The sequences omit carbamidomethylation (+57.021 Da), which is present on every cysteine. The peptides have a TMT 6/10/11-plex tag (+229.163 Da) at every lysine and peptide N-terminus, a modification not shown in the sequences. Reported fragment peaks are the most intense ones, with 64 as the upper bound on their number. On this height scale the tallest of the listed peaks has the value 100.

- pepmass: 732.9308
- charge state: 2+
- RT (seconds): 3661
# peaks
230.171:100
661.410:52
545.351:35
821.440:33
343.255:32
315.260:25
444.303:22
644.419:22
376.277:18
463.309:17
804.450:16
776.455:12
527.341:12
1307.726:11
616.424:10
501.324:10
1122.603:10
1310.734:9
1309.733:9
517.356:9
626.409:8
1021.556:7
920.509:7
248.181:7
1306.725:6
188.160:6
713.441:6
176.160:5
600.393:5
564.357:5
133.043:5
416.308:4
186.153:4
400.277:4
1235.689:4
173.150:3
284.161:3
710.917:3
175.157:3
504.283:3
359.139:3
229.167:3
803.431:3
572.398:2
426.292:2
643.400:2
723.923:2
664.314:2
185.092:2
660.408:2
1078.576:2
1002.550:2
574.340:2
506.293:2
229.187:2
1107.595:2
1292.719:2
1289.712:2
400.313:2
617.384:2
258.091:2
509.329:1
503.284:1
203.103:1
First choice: LTTVCPTSK
Assignment confidence: secure
Not ruled out: none
PTMs: only the fixed ones
Elemental formula: C58[13C]8H115N13[15N]2O19S
Precursor error: +3.2 ppm
Cleavages seen: 8 of 8
Taxon: Mus musculus
Peaks accounted for: 376.28 [y1], 463.31 [y2], 564.36 [y3], 661.41 [y4], 821.44 [y5], 920.51 [y6], 1021.56 [y7], 1122.60 [y8], 343.26 [b1], 444.30 [b2], 545.35 [b3], 644.42 [b4], 804.45 [b5], 1002.55 [b7], 643.40 [y4-H2O], 803.43 [y5-H2O], 426.29 [b2-H2O], 527.34 [b3-H2O], 626.41 [b4-H2O], 315.26 [a1], 416.31 [a2], 517.36 [a3], 616.42 [a4], 776.46 [a5], 723.92 [parent-H2O++], 185.09 [TT-H2O internal], 203.10 [TT internal], 258.09 [CP internal], 359.14 [CPT internal], 133.04 [imm(C(cam))], 230.17 [tag ion]

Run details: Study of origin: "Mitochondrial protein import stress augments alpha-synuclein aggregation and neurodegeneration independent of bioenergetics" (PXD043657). The analysed material came from Mus musculus. Sample details: material: spinal cord, Triton X-100 insoluble fraction; extract: 0.5% Triton X-100 insoluble fraction. Protease for the digest: trypsin. Instrument of acquisition: Orbitrap Fusion Lumos.